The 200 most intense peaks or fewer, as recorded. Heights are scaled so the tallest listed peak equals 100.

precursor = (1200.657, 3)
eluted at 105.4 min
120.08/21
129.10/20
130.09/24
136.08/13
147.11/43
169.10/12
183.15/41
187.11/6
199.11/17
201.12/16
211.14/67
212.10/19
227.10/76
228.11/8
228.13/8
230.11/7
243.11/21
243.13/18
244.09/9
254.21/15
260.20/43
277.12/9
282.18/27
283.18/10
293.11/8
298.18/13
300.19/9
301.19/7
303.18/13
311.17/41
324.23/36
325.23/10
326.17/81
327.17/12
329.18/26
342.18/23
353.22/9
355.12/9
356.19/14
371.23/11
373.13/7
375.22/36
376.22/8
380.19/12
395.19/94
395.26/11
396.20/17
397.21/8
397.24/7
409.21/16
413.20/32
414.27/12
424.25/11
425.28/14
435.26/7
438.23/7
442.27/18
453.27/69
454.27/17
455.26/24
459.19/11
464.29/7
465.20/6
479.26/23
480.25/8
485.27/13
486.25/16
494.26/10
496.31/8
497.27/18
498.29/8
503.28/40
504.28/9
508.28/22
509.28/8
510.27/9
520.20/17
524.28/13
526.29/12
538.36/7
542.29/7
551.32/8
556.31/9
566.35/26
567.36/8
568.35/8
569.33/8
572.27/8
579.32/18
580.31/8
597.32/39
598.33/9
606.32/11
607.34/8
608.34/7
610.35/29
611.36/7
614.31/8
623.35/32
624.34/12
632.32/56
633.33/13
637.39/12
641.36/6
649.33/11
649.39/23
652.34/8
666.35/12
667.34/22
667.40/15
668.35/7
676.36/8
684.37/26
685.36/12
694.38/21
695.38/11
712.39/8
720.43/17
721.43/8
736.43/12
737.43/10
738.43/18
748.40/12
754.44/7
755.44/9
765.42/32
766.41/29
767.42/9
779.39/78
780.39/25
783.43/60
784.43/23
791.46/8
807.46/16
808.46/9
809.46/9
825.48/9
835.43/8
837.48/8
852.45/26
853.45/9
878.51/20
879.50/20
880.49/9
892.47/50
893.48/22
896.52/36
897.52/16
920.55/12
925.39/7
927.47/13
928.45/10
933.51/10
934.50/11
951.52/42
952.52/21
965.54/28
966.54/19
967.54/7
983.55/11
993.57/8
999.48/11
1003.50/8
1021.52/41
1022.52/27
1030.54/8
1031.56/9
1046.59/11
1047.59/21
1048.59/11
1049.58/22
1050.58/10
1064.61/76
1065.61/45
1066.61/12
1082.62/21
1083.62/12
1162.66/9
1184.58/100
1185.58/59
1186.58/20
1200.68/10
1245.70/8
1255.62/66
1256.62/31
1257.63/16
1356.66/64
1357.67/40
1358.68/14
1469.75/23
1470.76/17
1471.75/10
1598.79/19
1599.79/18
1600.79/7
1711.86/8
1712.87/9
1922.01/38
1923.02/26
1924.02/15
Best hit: AASVINQVLSVPEVSIAPLLELTAYEIFEQDLK
Match confidence: 99%
Molecular formula: C165H267N37O52
Monoisotopic mass: 3598.9386 Da
Matched intensity: 70%
Backbone bonds with an ion: 23 of 32
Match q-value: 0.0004
Protein: Nucleolar complex protein 4 homolog (Noc4l, Q8BHY2)
Residues: 452-484
Species: Mus musculus
Order taken from the database: A1-S3, P12-A17, P18-L20
Peak assignments: 147.11 is y_1 +K, 260.20 is y_2 +L, 375.22 is y_3 +D, 503.28 is y_4 +Q, 632.32 is y_5 +E, 779.39 is y_6 +F, 892.47 is y_7 +I, 1021.52 is y_8 +E, 1184.58 is y_9 +Y, 1255.62 is y_10 +A, 1356.66 is y_11 +T, 1469.75 is y_12 +L, 1598.79 is y_13 +E, 1922.01 is y_16 +PLL, 230.11 is b_3 +AAS, 329.18 is b_4 +V, 442.27 is b_5 +I, 556.31 is b_6 +N, 684.37 is b_7 +Q, 783.43 is b_8 +V, 896.52 is b_9 +L, 983.55 is b_10 +S, 1082.62 is b_11 +V, 129.10 is y_1-H2O, 130.09 is y_1-NH3, 485.27 is y_4-H2O, 486.25 is y_4-NH3, 614.31 is y_5-H2O, 1003.50 is y_8-H2O, 212.10 is b_3-H2O, 311.17 is b_4-H2O, 424.25 is b_5-H2O, 666.35 is b_7-H2O, 667.34 is b_7-NH3, 765.42 is b_8-H2O, 766.41 is b_8-NH3, 878.51 is b_9-H2O, 879.50 is b_9-NH3, 965.54 is b_10-H2O, 1064.61 is b_11-H2O, 301.19 is a_4, 414.27 is a_5, 755.44 is a_8, 169.10 is internal AP, 183.15 is internal PL-CO, 187.11 is internal SV, 199.11 is internal PE-CO, 201.12 is internal LS, 211.14 is internal PL, 227.10 is internal PE, 228.13 is internal IN, 243.11 is internal NQ, 243.13 is internal LE, 244.09 is internal QD, 277.12 is internal FE, 282.18 is internal IAP, 293.11 is internal YE, 300.19 is internal SVI, 324.23 is internal PLL, 326.17 is internal VPE, 342.18 is internal NQV, 355.12 is internal EQD-H2O, 356.19 is internal INQ, 371.23 is internal ASVI, 373.13 is internal EQD, 395.26 is internal IAPL, 397.24 is internal LSVP, 413.20 is internal SVPE, 453.27 is internal PLLE, 455.26 is internal VINQ, 465.20 is internal TAYE, 520.20 is internal FEQD, 566.35 is internal PLLEL, 597.32 is internal PEVSIA, 667.40 is internal PLLELT, 120.08 is Imm-F, 136.08 is Imm-Y, 228.11 is internal PE iso1, 325.23 is internal PLL iso1, 327.17 is internal VPE iso1, 376.22 is y_3 iso1, 454.27 is internal PLLE iso1, 504.28 is y_4 iso1, 567.36 is internal PLLEL iso1, 598.33 is internal PEVSIA iso1, 668.35 is b_7-NH3 iso1, 685.36 is b_7 iso1, 767.42 is b_8-NH3 iso1, 780.39 is y_6 iso1, 784.43 is b_8 iso1, 893.48 is y_7 iso1, 897.52 is b_9 iso1, 966.54 is b_10-H2O iso1, 967.54 is b_10-H2O iso2, 1022.52 is y_8 iso1, 1065.61 is b_11-H2O iso1, 1066.61 is b_11-H2O iso2, 1083.62 is b_11 iso1, 1185.58 is y_9 iso1, 1186.58 is y_9 iso2, 1256.62 is y_10 iso1, 1257.63 is y_10 iso2, 1357.67 is y_11 iso1, 1358.68 is y_11 iso2, 1470.76 is y_12 iso1, 1471.75 is y_12 iso2, 1599.79 is y_13 iso1, 1600.79 is y_13 iso2, 1923.02 is y_16 iso1, 1924.02 is y_16 iso2

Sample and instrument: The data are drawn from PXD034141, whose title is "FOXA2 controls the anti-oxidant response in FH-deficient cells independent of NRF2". Material from Mus musculus was analysed. Conditions of this sample: strain: Fh1fl/fl cell line; material: cells; genotype: wild type (Fh1 floxed); time: 48 hours culture; extract: RIME immunoprecipitation, on-bead tryptic digest. The protease here was trypsin. MS2 spectra: HCD, acquired on Q Exactive HF.